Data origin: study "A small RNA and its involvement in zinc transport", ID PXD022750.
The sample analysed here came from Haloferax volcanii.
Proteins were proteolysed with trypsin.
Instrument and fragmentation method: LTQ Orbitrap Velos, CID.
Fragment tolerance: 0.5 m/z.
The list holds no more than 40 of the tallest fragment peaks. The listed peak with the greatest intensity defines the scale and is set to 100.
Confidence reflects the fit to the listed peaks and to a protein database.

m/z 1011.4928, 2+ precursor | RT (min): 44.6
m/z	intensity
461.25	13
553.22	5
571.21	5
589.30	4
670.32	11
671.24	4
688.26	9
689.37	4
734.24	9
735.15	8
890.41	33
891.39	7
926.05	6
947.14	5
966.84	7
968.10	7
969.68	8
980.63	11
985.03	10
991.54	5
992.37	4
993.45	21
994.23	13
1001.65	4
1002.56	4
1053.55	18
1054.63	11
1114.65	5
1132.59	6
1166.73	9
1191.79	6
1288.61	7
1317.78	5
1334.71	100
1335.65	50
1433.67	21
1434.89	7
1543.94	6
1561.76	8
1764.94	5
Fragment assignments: 461.25 (y5+), 571.21 (b5-H2O+), 589.30 (b5+), 670.32 (b6-H2O+), 688.26 (b6+), 689.37 (b6+ isotope), 734.24 (y8+), 890.41 (y10+), 891.39 (y10+ isotope), 947.14 (y19++), 969.68 (b9+), 1002.56 (parent-H2O++), 1053.55 (y11+), 1054.63 (y11+ isotope), 1114.65 (b10-H2O+), 1132.59 (b10+), 1166.73 (y12+), 1288.61 (b12+), 1334.71 (y14+), 1335.65 (y14+ isotope), 1433.67 (y15+), 1561.76 (b15+), 1764.94 (y18+)
Match: EKSEDVPALYGVGTDGAASR
ID confidence: 90%
Modified residues: none; Chemical formula: C85H136N24O33; Mass error: +0.4 ppm; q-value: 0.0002; Observed mass: 2020.971 Da; Residues the ladder does not order: S3-D5, P7-A8, G11-V12, G13-D15, G16-R20